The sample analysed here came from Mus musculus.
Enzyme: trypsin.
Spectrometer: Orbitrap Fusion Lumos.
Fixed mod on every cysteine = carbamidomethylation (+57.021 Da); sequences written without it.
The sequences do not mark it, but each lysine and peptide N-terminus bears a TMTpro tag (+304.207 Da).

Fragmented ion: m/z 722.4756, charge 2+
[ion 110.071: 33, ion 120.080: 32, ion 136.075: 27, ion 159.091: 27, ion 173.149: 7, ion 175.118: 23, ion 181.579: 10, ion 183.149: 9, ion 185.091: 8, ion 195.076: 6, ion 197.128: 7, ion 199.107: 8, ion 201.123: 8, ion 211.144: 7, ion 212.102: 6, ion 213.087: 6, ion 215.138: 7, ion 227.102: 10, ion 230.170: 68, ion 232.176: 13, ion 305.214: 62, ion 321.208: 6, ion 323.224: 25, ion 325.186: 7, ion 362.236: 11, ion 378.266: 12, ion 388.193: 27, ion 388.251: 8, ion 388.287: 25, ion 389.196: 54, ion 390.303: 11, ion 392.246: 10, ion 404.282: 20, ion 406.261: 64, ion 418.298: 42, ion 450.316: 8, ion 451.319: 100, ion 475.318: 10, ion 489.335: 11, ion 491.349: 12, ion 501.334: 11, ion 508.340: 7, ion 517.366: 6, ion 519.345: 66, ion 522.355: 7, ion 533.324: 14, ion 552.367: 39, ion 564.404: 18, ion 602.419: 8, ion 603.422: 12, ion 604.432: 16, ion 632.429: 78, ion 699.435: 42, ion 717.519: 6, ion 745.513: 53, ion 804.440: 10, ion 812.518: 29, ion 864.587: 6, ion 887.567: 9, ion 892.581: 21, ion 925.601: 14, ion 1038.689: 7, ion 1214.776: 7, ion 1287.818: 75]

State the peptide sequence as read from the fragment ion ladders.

With m/z 722.4756 and charge 2+, the precursor has a neutral mass of 1442.937 Da.

Stepping through the y ions from the C-terminus, beginning from water plus a proton (19.018):
y1 451.319: +432.301 = K(+304.21)
y2 552.367: +101.048 = T
y3 699.435: +147.068 = F
y4 812.518: +113.083 = L/I
y5 925.601: +113.083 = L/I
y6 1038.689: +113.088 = L/I
Whole peptide (MH+) minus the last y ion: 405.25 = T with the terminal +304.21

b series | from N-terminus | start H+ (1.007):
b1 406.261: +405.254 = T with the terminal +304.21
b2 519.345: +113.084 = L/I
b3 632.429: +113.084 = L/I
b4 745.513: +113.084 = L/I
b5 892.581: +147.068 = F
(MH+ - H2O) less the final b ion: 533.35 = a gap (could be K(+304.21) + T, in either order)

The match is the peptide TIILFTK. Its calculated mass is 1442.936 Da. The ladders do not distinguish L from I.

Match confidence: 0.99
Marked peaks:
- 120.080: imm(F)
- 305.214: whole tag
- 378.266: a1
- 406.261: b1
- 451.319: y1
- 491.349: a2
- 501.334: b2-H2O
- 519.345: b2
- 552.367: y2
- 604.432: a3
- 632.429: b3
- 699.435: y3
- 717.519: a4
- 745.513: b4
- 812.518: y4
- 864.587: a5
- 892.581: b5
- 925.601: y5
- 1038.689: y6